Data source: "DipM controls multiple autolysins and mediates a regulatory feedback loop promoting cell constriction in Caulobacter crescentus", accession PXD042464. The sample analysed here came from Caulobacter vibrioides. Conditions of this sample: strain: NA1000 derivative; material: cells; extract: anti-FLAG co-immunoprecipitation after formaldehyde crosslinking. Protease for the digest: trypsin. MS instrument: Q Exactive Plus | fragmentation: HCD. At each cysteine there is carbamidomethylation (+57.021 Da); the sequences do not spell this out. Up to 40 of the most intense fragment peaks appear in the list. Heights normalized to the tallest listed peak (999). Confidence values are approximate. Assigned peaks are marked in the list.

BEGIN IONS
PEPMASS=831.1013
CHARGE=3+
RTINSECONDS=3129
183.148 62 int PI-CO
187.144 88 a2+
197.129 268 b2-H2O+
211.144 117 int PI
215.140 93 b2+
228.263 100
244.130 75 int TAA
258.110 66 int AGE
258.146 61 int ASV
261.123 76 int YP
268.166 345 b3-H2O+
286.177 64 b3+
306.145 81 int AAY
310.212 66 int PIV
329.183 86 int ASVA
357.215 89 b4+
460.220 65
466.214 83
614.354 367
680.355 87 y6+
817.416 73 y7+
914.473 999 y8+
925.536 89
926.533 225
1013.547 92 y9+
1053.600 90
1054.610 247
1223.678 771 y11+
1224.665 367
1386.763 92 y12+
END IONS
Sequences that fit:
1. LTAAYASVAAGEYPIVPHGVTEFK (90%)
Molecular formula: C116H175N27O34
Theoretical neutral mass: 2490.2795 Da
Mass error: +1.0 ppm
Share of listed intensity explained: 70%
Bond coverage: 9 of 23
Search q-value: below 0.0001
From protein: Multimodular transpeptidase-transglycosylase PBP 1A (pbp1A, A0A0H3C701)
Protein positions: 618-641
Observed mass: 2490.282 Da
Residues whose order the peaks leave open: L1-T2, Y5-E12, P14-I15, G19-K24